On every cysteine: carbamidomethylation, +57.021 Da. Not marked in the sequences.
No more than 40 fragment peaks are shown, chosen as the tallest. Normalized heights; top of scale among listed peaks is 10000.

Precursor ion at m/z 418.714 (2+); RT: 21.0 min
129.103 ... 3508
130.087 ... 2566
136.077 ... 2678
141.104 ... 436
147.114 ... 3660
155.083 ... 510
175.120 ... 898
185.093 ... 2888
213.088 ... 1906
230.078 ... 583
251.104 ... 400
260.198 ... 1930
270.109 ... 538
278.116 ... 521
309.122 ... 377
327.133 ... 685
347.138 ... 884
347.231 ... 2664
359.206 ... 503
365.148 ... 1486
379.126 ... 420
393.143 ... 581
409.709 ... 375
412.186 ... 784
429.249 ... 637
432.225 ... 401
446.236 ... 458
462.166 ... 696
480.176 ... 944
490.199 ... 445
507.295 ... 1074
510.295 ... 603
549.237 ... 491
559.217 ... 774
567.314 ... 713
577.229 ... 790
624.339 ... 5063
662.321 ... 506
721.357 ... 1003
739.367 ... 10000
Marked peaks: {"y_1 +K": 147.114, "y_2 +L": 260.198, "y_3 +S": 347.231, "y_4 +Y": 510.295, "y_5 +G": 567.314, "y_6 +G": 624.339, "y_7 +D": 739.367, "b_2 +PD": 213.088, "b_3 +G": 270.109, "b_4 +G": 327.133, "b_5 +Y": 490.199, "b_6 +S": 577.229, "y_1-H2O": 129.103, "y_1-NH3": 130.087, "y_7-H2O": 721.357, "b_4-H2O": 309.122, "b_6-H2O": 559.217, "a_2": 185.093, "a_6": 549.237, "parent-H2O 2+": 409.709, "DGG internal": 230.078, "YS internal": 251.104, "GGY internal": 278.116, "GGYS internal": 365.148, "DGGY internal": 393.143, "imm Y": 136.077}
Candidate: PDGGYSLK - very high, 99%
Chemical formula: C37H57N9O13
Matched intensity: 84%
Backbone bonds with an ion: 7 of 7
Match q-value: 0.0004

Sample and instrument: Experimental condition: run type: standard; material: synthetic tryptic peptide pool. Measured on Orbitrap Fusion ETD (HCD). The sample consists of synthetic peptides.